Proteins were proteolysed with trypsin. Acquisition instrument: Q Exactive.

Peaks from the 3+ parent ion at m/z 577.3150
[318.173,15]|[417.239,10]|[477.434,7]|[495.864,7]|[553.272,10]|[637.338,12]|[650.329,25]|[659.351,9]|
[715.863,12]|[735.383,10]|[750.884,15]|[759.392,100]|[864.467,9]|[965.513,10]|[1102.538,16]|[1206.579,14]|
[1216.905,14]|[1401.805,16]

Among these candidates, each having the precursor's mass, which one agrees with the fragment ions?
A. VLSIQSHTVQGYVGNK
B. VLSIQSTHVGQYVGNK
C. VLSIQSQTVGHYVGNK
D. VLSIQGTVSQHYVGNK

It's A: VLSIQSHTVQGYVGNK.

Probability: 99%
What each peak is:
- 759.39: y14^2
- 650.33: y12-18^2
- 318.17: y3
- 750.88: y14-17^2
- 715.86: y13^2
- 637.34: y6
- 735.38: b14^2
- 965.51: y9
- 417.24: y4
- 864.47: y8